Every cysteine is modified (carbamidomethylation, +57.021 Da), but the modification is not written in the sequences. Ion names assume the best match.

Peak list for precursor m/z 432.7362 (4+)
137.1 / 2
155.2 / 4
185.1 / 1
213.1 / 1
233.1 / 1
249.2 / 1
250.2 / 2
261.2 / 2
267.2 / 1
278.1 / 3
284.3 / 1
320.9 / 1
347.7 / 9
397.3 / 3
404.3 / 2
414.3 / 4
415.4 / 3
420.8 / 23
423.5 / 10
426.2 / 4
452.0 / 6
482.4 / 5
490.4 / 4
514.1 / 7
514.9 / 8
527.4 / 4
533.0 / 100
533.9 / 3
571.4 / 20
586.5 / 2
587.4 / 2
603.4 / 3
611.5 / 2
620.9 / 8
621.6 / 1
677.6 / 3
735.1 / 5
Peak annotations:
y(3)	397.3
y(8)^2+	514.9
y(9)^2+	571.4
y(10)^2+	620.9
y(11)^2+	677.6
y(12)^2+	735.1
y(14)^3+	533.0
Peptide matches:
* MGADIVLNHK[+8.0142]EDLVR[+10.0083] (near certain, 99%)
Chemical formula: C61[13C]12H124N16[15N]6O23S
Calculated mass: 1726.9155 Da
Explained intensity: 56%
Backbone bonds with an ion: 7 of 14
Protein: Zinc-type alcohol dehydrogenase-like protein SAV2186 (SAV2186, P63475)
Residues: 192-206
Species: Staphylococcus aureus
Residues whose order the peaks leave open: G2-A3, N8-D12, L13-R15

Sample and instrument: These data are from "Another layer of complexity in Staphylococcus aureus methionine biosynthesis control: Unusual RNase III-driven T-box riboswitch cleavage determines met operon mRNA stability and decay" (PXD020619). Sample origin: Staphylococcus aureus subsp. aureus str. Newman. Sample details: strain: Newman; material: cells; medium: chemically defined medium without methionine; treatment: methionine addition after methionine deprivation; dose: 10 mM methionine. enzyme=trypsin. Expect fragment mass errors of up to 0.5 m/z.